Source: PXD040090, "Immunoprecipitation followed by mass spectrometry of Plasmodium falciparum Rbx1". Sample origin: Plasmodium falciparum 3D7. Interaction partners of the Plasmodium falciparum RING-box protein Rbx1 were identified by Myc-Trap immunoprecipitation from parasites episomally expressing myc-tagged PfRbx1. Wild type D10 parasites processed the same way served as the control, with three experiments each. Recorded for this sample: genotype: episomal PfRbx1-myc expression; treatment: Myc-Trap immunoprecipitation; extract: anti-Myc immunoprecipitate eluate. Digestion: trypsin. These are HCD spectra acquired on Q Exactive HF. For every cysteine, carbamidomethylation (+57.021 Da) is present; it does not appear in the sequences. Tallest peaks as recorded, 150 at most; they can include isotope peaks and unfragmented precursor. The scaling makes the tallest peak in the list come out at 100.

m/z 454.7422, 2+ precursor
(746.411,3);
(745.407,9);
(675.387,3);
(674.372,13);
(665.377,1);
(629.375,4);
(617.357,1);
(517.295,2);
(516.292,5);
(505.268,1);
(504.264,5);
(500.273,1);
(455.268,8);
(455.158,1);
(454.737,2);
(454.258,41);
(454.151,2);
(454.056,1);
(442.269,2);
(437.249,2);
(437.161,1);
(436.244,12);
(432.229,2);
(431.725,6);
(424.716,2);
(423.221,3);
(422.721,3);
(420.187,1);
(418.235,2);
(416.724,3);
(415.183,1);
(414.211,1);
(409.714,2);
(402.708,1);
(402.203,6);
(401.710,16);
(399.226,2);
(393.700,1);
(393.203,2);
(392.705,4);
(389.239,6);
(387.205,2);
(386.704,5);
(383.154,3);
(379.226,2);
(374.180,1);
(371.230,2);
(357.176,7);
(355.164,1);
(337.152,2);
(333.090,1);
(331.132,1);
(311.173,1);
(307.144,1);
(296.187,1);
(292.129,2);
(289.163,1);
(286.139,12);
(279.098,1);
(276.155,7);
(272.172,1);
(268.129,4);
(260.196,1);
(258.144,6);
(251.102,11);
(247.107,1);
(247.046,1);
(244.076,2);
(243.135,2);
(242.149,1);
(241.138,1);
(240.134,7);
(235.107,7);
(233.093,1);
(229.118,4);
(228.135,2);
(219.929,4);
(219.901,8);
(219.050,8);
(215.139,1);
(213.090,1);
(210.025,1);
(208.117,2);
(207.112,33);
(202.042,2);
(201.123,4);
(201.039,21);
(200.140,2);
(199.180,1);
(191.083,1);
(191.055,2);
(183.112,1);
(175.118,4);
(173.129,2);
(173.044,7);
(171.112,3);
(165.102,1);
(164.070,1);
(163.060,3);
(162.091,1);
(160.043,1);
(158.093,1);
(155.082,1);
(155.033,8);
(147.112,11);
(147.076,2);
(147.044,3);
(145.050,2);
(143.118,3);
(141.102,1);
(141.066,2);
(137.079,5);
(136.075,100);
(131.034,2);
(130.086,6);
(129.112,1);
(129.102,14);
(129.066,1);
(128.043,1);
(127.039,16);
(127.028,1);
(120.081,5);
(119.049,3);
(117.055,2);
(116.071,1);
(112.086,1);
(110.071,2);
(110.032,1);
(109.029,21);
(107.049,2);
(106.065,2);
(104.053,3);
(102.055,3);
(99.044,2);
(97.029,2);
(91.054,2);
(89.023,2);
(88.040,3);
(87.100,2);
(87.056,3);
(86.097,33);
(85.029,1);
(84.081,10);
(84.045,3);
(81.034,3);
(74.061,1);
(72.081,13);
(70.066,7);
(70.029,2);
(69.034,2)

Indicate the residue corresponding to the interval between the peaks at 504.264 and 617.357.
Spacing 113.093 -> leucine or isoleucine (L/I), residue mass 113.084.

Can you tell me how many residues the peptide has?
It contains 8 residues.

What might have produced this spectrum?
YAGIDIEK (almost certain, 99%)

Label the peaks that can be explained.
y1+ 147.112 | y2+ 276.155 | y3+ 389.239 | y4+ 504.264 | y5+ 617.357 | y6+ 674.372 | y7+ 745.407 | b2+ 235.107 | b3+ 292.129 | y1-H2O+ 129.102 | y1-NH3+ 130.086 | y2-H2O+ 258.144 | y3-H2O+ 371.230 | a2+ 207.112 | prec++ 454.737 | internal AGI 242.149 | internal GID 286.139 | internal AGID 357.176 | internal GIDI 399.226 | E-H2O immonium 84.045 | K-NH3 immonium 84.081 | L/I immonium 86.097 | D immonium 88.040 | E immonium 102.055 | Y immonium 136.075 | L/I immonium M+1 87.100 | Y immonium M+1 137.079 | a2+ M+1 208.117 | y4+ M+1 505.268 | y7+ M+1 746.411

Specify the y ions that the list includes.
y1, y2, y3, y4, y5, y6 and y7.

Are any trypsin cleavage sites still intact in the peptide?
No missed sites.